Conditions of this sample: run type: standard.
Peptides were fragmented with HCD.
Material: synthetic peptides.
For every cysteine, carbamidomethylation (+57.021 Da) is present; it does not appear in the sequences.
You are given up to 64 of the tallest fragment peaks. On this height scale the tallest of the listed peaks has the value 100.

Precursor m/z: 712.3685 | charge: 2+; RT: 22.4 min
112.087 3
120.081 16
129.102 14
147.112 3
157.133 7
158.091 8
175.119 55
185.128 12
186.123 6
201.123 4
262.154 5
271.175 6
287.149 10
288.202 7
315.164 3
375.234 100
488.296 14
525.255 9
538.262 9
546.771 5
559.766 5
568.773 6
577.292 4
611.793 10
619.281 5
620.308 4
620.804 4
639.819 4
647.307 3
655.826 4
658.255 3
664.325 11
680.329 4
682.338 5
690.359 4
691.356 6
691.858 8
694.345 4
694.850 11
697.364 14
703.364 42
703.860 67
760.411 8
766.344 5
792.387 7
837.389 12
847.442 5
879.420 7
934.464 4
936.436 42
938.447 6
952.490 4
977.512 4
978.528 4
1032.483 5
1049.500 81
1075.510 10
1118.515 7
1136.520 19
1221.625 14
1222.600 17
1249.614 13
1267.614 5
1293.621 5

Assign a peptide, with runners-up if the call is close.
LAFRGSQSSDSIR
P(correct): 99%
Next best: none in contention

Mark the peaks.
y1 175.119, y2 288.202, y3 375.234, y5 577.292, y6 664.325, y7 792.387, y8 879.420, y9 936.436, y10++ 546.771, y11++ 620.308, y12++ 655.826, b2 185.128, b4 488.296, b7 760.411, b8 847.442, b9 934.464, b10 1049.500, b10++ 525.255, b11 1136.520, b11++ 568.773, b12 1249.614, y1-NH3 158.091, y2-NH3 271.175, y6-NH3 647.307, y10-NH3 1075.510, y10-NH3++ 538.262, y11-NH3++ 611.793, y12-NH3 1293.621, b10-NH3 1032.483, b11-H2O 1118.515, b11-H2O++ 559.766, a2 157.133, a12 1221.625, precursor-H2O++ 703.364, precursor-NH3++ 703.860, SI internal 201.123, R-NH3 immonium 112.087, F immonium 120.081, y11++ isotope 620.804

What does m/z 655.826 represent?
The ion y12++ accounts for m/z 655.826: the last 12 residues (AFRGSQSSDSIR), charge 2+.

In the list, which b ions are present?
b2, b4, b7, b8, b9, b10, b11 and b12.